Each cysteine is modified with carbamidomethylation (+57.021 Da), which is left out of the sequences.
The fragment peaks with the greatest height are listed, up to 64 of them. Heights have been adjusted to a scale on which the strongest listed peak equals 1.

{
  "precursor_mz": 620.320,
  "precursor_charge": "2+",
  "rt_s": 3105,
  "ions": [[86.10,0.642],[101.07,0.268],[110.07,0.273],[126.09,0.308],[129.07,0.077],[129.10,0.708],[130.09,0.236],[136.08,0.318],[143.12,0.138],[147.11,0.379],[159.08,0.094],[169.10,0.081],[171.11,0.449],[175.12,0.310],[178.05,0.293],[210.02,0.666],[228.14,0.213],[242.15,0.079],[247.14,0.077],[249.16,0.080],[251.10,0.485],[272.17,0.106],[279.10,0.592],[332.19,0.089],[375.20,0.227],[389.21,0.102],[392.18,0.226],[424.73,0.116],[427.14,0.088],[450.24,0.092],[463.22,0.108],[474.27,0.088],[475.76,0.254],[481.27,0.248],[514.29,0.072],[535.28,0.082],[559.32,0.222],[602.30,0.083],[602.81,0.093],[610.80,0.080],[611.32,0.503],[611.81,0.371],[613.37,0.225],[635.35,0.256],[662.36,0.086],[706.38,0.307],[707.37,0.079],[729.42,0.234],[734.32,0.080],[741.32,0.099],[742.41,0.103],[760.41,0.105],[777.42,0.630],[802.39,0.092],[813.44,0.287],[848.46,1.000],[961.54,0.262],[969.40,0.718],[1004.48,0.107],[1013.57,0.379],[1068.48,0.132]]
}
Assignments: y1 175.12 | y6 635.35 | y7 706.38 | y8 777.42 | y8++ 389.21 | y9 848.46 | y9++ 424.73 | y10 961.54 | y10++ 481.27 | b2 279.10 | b3 392.18 | b4 463.22 | a2 251.10 | precursor-H2O++ 611.32 | precursor-NH3++ 611.81 | int. TG 159.08 | immonium L/I 86.10 | immonium Y 136.08
Possible sequences: {"DYIAAATGKSSR": "99%"}
Mods: none
Molecular formula: C52H86N16O19
Intensity explained: 43%
Stretches of unproven order: D1-Y2, T7-S11

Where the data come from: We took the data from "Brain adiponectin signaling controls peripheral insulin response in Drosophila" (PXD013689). The sample was sourced from Drosophila melanogaster. Sample conditions: material: whole larvae lysate; extract: anti-Myc immunoprecipitation. Digestion protease: trypsin. The mass spectrometer was Q Exactive.